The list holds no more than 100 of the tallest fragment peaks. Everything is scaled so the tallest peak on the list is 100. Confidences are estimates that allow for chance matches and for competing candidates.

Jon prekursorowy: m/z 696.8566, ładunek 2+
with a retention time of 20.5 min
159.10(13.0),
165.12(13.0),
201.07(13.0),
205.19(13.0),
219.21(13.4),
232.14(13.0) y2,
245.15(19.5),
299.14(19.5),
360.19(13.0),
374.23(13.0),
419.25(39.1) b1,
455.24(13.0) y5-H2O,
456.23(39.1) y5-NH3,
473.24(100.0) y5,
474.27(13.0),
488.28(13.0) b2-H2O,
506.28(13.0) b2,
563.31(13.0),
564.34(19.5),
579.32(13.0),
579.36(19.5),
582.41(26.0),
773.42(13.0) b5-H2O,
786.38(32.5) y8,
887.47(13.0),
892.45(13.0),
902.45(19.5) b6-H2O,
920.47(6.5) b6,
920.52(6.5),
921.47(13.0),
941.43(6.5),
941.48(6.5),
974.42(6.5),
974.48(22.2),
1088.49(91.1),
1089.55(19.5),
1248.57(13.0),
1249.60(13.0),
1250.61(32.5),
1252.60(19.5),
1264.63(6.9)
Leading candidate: (itraq8)-NSTPSEPGSGR
Match confidence: 0.95
Other contenders: none
Elemental formula: C49[13C]7H93N18[15N]O22
Monoisotopic mass: 1391.6948 Da
Precursor error: +2.8 ppm
Intensity explained: 37%
Species: Homo sapiens

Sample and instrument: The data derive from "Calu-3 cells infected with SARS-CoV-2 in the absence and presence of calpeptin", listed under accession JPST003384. Species of origin: Homo sapiens. Recorded for this sample: strain: Calu-3; material: cells. Proteolysis was carried out with trypsin. Measured on TripleTOF 5600.